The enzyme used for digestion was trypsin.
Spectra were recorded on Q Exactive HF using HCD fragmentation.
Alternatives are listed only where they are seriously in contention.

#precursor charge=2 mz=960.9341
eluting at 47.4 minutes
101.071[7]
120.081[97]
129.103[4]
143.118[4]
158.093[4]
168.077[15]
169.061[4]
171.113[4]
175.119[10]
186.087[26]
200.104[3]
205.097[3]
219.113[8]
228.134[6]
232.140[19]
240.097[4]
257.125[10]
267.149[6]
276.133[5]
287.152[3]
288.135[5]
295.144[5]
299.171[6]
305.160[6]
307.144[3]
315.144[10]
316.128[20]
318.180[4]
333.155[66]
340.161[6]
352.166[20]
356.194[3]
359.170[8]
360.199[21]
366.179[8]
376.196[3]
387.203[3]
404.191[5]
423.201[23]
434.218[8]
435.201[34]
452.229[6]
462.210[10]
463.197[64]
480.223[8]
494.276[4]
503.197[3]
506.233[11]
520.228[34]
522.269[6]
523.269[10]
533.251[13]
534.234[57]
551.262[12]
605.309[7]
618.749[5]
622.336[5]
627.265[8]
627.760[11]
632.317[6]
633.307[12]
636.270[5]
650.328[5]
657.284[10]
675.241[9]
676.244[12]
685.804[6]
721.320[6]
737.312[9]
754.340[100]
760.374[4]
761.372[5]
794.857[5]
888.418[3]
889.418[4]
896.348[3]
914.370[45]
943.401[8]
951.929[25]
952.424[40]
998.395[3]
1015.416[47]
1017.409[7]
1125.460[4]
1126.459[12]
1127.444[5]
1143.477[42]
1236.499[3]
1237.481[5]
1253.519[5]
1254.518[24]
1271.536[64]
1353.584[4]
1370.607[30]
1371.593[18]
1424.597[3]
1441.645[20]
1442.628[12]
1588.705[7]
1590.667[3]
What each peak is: 175.119 is y1 | 232.140 is y2 | 360.199 is y3 | 520.228 is y4 | 657.284 is y5 | 754.340 is y6 | 914.370 is y7 | 1015.416 is y8 | 1143.477 is y9 | 1271.536 is y10 | 636.270 is y10(2+) | 1370.607 is y11 | 685.804 is y11(2+) | 1441.645 is y12 | 721.320 is y12(2+) | 1588.705 is y13 | 794.857 is y13(2+) | 186.087 is b2 | 333.155 is b3 | 480.223 is b4 | 551.262 is b5 | 650.328 is b6 | 503.197 is y4-NH3 | 737.312 is y6-NH3 | 998.395 is y8-NH3 | 1125.460 is y9-H2O | 1126.459 is y9-NH3 | 1253.519 is y10-H2O | 1254.518 is y10-NH3 | 627.265 is y10-H2O(2+) | 627.760 is y10-NH3(2+) | 1353.584 is y11-NH3 | 168.077 is b2-H2O | 169.061 is b2-NH3 | 315.144 is b3-H2O | 316.128 is b3-NH3 | 462.210 is b4-H2O | 463.197 is b4-NH3 | 533.251 is b5-H2O | 534.234 is b5-NH3 | 632.317 is b6-H2O | 633.307 is b6-NH3 | 760.374 is b7-H2O | 889.418 is b8-NH3 | 101.071 is a1 | 158.093 is a2 | 305.160 is a3 | 452.229 is a4 | 523.269 is a5 | 622.336 is a6 | 951.929 is precursor-H2O(2+) | 952.424 is precursor-NH3(2+) | 143.118 is internal AV-CO | 171.113 is internal AV | 205.097 is internal GF | 219.113 is internal FA | 228.134 is internal VQ | 257.125 is internal QQ | 267.149 is internal FF-CO | 295.144 is internal FF | 299.171 is internal AVQ | 318.180 is internal FAV | 352.166 is internal GFF | 356.194 is internal VQQ | 366.179 is internal FFA | 423.201 is internal GFFA | 120.081 is imm F
Sequence: QGFFAVQQTC[Carbamidomethyl]PHC[Carbamidomethyl]QGR 0.99
Modifications: carbamidomethylation on C10 and carbamidomethylation on C13
Molecular formula: C81H121N27O24S2
Theoretical neutral mass: 1919.8519 Da
Precursor mass error: +0.9 ppm
Share of listed intensity explained: 84%
Bond coverage: 14 of 15
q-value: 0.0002
Stretches of unproven order: Q1-G2